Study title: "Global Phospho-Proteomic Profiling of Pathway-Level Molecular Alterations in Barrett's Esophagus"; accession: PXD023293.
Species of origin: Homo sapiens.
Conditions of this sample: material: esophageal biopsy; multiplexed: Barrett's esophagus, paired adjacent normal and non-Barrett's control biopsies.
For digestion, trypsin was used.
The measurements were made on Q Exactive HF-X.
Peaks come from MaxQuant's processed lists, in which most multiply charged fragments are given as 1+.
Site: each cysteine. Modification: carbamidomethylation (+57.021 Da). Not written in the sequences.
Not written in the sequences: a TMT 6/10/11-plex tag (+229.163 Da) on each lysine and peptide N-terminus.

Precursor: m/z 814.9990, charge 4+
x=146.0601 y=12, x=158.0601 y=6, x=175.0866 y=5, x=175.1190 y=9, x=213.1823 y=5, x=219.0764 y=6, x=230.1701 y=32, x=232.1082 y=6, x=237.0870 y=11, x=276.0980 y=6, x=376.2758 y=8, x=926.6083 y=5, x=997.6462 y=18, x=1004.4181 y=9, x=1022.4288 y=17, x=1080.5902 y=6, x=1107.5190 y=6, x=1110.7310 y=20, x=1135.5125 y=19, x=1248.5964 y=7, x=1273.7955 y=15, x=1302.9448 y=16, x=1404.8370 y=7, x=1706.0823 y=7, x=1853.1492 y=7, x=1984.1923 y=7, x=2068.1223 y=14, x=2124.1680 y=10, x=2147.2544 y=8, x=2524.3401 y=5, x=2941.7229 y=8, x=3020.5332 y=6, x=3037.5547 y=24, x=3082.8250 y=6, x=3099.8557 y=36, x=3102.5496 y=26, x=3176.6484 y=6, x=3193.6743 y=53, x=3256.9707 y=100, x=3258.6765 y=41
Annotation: {"376.2758": "y1", "1302.9448": "y5", "1706.0823": "y9", "1853.1492": "y10", "1984.1923": "y11", "2147.2544": "y12", "926.6083": "b4", "997.6462": "b5", "1110.7310": "b6", "1273.7955": "b7", "1404.8370": "b8", "3256.9707": "prec", "230.1701": "whole tag"}
Top candidate: EKPLALYMFSSNDKVIKK, good
Mods: only the fixed ones; Molecular formula: C137[13C]20H259N28[15N]5O37S; Calculated monoisotopic mass: 3255.9643 Da; Protein match: Aldehyde dehydrogenase, dimeric NADP-preferring (ALDH3A1, P30838); Location: 359-376; Taxon: Homo sapiens; Measured neutral mass: 3255.967 Da; Order taken from the database: E1-L4, S10-D13, K14-K17